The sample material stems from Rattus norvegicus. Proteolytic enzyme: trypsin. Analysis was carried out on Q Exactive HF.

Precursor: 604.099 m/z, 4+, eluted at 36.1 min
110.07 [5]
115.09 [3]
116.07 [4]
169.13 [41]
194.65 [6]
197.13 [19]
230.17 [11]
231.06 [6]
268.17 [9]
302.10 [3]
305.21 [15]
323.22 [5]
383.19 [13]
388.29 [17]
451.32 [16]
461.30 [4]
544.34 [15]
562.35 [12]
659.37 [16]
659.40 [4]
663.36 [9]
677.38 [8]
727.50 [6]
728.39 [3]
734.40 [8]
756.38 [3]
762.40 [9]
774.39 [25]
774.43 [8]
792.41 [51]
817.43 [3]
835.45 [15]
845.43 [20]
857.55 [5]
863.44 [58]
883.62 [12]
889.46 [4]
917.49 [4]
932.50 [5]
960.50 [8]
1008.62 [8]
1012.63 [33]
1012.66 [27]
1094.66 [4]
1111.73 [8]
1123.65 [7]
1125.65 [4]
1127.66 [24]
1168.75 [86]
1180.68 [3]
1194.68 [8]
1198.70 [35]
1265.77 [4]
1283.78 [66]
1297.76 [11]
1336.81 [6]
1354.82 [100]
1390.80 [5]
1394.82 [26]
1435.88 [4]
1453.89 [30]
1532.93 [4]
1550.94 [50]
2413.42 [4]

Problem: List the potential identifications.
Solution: EK(tmtpro)DDAPVADGVEK(tmtpro)K(tmtpro)
How sure: 0.99

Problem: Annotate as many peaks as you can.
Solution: 169.13 internal PV-CO | 197.13 internal PV | 231.06 internal DD | 268.17 internal APV | 302.10 internal DDA | 305.21 cleaved tag | 383.19 internal DAPV | 451.32 y1 | 544.34 b2-H2O | 562.35 b2 | 659.37 b3-H2O | 663.36 internal K(tmtpro)DD | 677.38 b3 | 734.40 internal K(tmtpro)DDA | 774.39 b4-H2O | 792.41 b4 | 835.45 a5 | 845.43 b5-H2O | 863.44 b5 | 883.62 y2 | 932.50 a6 | 960.50 b6 | 1012.66 y3 | 1111.73 y4 | 1168.75 y5 | 1265.77 y6-H2O | 1283.78 y6 | 1336.81 y7-H2O | 1354.82 y7 | 1435.88 y8-H2O | 1453.89 y8 | 1532.93 y9-H2O | 1550.94 y9